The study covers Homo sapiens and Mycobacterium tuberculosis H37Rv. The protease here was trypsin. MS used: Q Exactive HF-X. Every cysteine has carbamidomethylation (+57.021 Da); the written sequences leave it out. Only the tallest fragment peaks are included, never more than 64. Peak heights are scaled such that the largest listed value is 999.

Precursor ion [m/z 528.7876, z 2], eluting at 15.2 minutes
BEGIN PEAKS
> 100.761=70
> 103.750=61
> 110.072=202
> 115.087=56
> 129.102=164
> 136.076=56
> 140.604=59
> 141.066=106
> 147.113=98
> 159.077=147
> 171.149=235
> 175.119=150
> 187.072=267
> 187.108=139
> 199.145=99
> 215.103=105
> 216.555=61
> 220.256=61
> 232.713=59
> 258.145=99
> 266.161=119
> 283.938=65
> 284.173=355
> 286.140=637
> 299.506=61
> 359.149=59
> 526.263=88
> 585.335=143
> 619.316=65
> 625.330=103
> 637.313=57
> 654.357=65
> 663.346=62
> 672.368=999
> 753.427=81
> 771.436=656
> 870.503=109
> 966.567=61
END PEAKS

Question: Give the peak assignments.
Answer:
147.113  y1
284.173  y2
585.335  y5
672.368  y6
771.436  y7
870.503  y8
187.072  b2
286.140  b3
129.102  y1-H2O
266.161  y2-H2O
654.357  y6-H2O
753.427  y7-H2O
159.077  a2
258.145  a3
171.149  int(VV-CO)
187.108  int(VS)
199.145  int(VV)
215.103  int(DV)
110.072  imm H

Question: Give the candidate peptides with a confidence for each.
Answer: ADVVSTTVHK - 99%

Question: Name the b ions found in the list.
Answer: b2 and b3.

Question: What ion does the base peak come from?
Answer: The peak at m/z 672.368 belongs to y6, i.e. the last 6 residues (STTVHK), charge 1+.

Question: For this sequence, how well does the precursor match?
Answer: Theoretical m/z = 528.7878, thus error = -0.5 ppm.